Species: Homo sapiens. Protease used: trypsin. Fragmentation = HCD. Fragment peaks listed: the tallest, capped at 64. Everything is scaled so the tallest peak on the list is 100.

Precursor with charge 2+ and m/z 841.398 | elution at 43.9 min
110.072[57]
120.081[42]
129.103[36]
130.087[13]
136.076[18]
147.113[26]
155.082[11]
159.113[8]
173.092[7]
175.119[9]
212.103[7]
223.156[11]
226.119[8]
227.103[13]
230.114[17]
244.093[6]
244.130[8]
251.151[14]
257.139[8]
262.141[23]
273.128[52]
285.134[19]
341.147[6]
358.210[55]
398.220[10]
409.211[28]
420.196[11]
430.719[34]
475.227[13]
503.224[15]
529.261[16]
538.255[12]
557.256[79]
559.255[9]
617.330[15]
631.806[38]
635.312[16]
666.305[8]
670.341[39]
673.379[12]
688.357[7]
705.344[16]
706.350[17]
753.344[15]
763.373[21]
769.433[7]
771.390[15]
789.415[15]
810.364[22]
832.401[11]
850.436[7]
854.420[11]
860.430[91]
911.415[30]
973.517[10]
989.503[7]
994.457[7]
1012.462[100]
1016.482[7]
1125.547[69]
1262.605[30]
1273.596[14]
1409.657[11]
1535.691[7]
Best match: (+42.01)-MVFHITTGSQEFDK (confident, 99%)
Chemical formula: C75H112N18O24S
Monoisotopic mass: 1680.7818 Da
Matched intensity: 65%
Backbone bonds with an ion: 12 of 13
Protein: Meiotic recombination protein DMC1/LIM15 homolog (DMC1, Q14565)
Location: 97-110
Protein's organism: Homo sapiens
Neutral mass: 1680.781 Da
Residues the ladder does not order: M1-V2
Fragment matches:
110.072[57] [imm(H)]
120.081[42] [imm(F)]
129.103[36] [y1-H2O]
130.087[13] [y1-NH3]
136.076[18] [none]
147.113[26] [y1]
155.082[11] [none]
159.113[8] [none]
173.092[7] [none]
175.119[9] [none]
212.103[7] [none]
223.156[11] [int. HI-CO]
226.119[8] [none]
227.103[13] [none]
230.114[17] [none]
244.093[6] [none]
244.130[8] [y2-H2O]
251.151[14] [int. HI]
257.139[8] [int. FH-CO]
262.141[23] [y2]
273.128[52] [b2]
285.134[19] [int. FH]
341.147[6] [none]
358.210[55] [none]
398.220[10] [int. FHI]
409.211[28] [y3]
420.196[11] [b3]
430.719[34] [none]
475.227[13] [none]
503.224[15] [none]
529.261[16] [a4]
538.255[12] [y4]
557.256[79] [b4]
559.255[9] [none]
617.330[15] [none]
631.806[38] [y11++]
635.312[16] [none]
666.305[8] [none]
670.341[39] [b5]
673.379[12] [none]
688.357[7] [none]
705.344[16] [y12++]
706.350[17] [none]
753.344[15] [y6]
763.373[21] [none]
769.433[7] [none]
771.390[15] [b6]
789.415[15] [none]
810.364[22] [y7]
832.401[11] [prec-H2O++]
850.436[7] [none]
854.420[11] [b7-H2O]
860.430[91] [none]
911.415[30] [y8]
973.517[10] [none]
989.503[7] [none]
994.457[7] [y9-H2O]
1012.462[100] [y9]
1016.482[7] [b9]
1125.547[69] [y10]
1262.605[30] [y11]
1273.596[14] [b11]
1409.657[11] [none]
1535.691[7] [b13]